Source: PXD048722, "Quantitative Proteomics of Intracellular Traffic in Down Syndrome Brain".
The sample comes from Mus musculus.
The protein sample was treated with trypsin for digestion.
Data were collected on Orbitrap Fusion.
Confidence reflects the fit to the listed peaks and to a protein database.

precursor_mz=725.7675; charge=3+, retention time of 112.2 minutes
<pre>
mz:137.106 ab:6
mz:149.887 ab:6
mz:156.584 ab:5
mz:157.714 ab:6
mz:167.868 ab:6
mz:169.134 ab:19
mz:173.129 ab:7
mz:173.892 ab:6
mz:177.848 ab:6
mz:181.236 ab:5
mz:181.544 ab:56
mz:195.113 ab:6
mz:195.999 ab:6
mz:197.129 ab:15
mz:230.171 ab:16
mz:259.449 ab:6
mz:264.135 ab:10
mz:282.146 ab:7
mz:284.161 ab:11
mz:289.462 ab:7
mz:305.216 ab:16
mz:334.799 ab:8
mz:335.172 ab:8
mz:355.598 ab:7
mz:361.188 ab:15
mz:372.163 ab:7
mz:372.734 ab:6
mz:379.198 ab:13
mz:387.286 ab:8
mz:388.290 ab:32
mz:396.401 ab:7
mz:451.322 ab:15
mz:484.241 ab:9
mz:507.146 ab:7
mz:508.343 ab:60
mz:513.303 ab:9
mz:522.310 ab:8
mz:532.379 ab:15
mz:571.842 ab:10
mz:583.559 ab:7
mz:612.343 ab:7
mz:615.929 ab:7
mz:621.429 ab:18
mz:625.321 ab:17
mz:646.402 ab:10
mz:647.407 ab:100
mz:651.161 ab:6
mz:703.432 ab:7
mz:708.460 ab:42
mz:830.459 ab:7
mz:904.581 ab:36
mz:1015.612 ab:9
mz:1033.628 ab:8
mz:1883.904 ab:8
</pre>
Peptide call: K[TMTpro]VDPPTTVEPVSLGK[TMTpro]
Match probability: 0.85
Alternative assignments: [TMTpro]-KVDPPTTVEPVSLGK[TMTpro], 0.10
Same sequence; the site is what is uncertain.
Modifications: a TMTpro tag on K1 and a TMTpro tag on K15 | Molecular formula: C86[13C]14H169N19[15N]4O29 | Monoisotopic mass: 2174.2808 Da | Mass error: -0.0 ppm | Intensity explained: 55% | Bond coverage: 10 of 14 | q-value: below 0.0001 | Protein match: G protein-regulated inducer of neurite outgrowth 1 (Gprin1, Q3UNH4) | Position in protein: 601-615
Matched peaks for the first candidate: 169.134 [int(PV-CO)], 195.113 [int(PP)], 197.129 [int(PV)], 284.161 [int(PVS)], 305.216 [intact tag], 372.734 [b_4++], 451.322 [y_1+], 508.343 [y_2+], 513.303 [b_7-H2O++], 522.310 [b_7++], 532.379 [b_2+], 571.842 [b_8++], 621.429 [y_3+], 625.321 [int(PPTTVE)], 647.407 [b_3+], 708.460 [y_4+], 904.581 [y_6+], 1015.612 [y_7-H2O+], 1033.628 [y_7+]